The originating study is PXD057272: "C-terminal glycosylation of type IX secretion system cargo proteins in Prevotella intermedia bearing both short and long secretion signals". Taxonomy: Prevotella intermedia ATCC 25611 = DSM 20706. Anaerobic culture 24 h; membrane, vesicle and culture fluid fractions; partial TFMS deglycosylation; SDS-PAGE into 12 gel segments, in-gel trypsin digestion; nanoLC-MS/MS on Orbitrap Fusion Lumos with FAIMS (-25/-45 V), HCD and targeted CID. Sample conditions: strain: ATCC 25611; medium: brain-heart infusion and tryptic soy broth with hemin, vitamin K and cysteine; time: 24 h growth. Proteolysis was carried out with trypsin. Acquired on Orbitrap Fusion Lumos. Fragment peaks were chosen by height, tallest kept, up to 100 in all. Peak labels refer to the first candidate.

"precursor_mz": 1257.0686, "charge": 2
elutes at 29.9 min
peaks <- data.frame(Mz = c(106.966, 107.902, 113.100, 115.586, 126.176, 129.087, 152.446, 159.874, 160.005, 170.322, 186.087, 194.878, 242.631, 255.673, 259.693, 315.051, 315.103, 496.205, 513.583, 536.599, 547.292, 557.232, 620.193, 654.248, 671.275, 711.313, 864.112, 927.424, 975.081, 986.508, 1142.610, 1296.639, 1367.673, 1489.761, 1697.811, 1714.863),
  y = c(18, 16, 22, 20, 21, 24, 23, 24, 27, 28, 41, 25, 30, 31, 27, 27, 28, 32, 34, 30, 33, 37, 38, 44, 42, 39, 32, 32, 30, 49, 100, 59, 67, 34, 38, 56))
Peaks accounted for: b2 +AN = 186.09, b5 +EQN = 557.23, b6 +N = 671.28, y5-CH4SO = 547.29, y12-CH4SO = 1296.64, y13-CH4SO = 1367.67, b6-NH3 = 654.25
Rank 1: ANEQNNPQWANAHNAELM(ox)GM(ox)LK, low, 60%
Precursor neutral mass: 2512.123 Da